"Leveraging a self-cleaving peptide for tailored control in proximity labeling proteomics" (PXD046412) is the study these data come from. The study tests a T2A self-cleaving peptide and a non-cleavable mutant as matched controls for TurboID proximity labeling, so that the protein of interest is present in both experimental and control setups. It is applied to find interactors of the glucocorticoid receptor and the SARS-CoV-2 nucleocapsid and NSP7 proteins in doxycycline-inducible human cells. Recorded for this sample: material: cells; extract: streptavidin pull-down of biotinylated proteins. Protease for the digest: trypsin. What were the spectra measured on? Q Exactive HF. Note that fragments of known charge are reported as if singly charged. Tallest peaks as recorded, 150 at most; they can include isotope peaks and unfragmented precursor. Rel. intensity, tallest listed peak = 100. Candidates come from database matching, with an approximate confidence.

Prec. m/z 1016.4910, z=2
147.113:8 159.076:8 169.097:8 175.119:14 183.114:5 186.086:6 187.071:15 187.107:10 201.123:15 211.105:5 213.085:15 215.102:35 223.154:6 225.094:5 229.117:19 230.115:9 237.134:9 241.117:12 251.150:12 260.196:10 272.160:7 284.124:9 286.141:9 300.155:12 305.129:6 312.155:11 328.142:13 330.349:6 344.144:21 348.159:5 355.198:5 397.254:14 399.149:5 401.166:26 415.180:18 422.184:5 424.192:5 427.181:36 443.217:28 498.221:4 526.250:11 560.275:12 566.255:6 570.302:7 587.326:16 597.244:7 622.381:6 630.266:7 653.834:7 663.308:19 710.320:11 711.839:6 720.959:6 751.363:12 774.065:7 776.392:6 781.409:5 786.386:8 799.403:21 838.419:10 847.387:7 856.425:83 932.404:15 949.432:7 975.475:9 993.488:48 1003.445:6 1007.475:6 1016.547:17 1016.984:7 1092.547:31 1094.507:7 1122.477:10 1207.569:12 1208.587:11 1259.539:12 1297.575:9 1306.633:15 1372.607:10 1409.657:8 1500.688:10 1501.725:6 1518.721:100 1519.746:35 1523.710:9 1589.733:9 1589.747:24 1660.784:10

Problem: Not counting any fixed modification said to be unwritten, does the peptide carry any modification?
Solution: Yes, list oxidation to kynurenine on W15.

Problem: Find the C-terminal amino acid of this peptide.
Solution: It is lysine (K).

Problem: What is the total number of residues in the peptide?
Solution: Residue count: 18.

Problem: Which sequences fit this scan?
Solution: VDIDAPDVDVHGPDW(kyn)HLK
Assignment confidence: fairly confident

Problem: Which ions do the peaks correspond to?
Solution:
- 147.113: y1
- 159.076: int. DA-CO
- 169.097: int. AP
- 187.071: int. DA
- 187.107: a2
- 201.123: int. DI-CO
- 213.085: int. PD
- 215.102: b2
- 223.154: int. HL-CO
- 229.117: int. DI
- 237.134: int. VH
- 251.150: int. HL
- 260.196: y2
- 284.124: int. DAP
- 300.155: int. IDA
- 312.155: int. PDV
- 344.144: int. DID
- 397.254: y3
- 399.149: int. DAPD
- 415.180: int. DIDA
- 427.181: int. PDVD
- 443.217: b4
- 526.250: int. PDVDV
- 570.302: y4-NH3
- 587.326: y4
- 653.834: y11 2+
- 663.308: int. PDVDVH
- 751.363: y13-NH3 2+
- 781.409: y6-H2O
- 786.386: y14-H2O 2+
- 799.403: y6
- 838.419: y7-H2O
- 856.425: y7
- 975.475: y8-H2O
- 993.488: y8
- 1007.475: precursor-H2O 2+
- 1092.547: y9
- 1207.569: y10
- 1306.633: y11
- 1500.688: y13-H2O
- 1501.725: y13-NH3
- 1518.721: y13
- 1589.747: y14

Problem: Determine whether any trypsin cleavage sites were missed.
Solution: Zero.

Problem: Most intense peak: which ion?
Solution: You are looking at y13 at m/z 1518.721, which corresponds to the last 13 residues (PDVDVHGPDWHLK), charge 1+.

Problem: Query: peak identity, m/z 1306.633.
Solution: The peak at m/z 1306.633 belongs to y11, i.e. the last 11 residues (VDVHGPDWHLK), charge 1+.

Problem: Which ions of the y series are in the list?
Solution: y1, y2, y3, y4, y6, y7, y8, y9, y10, y11, y13 and y14.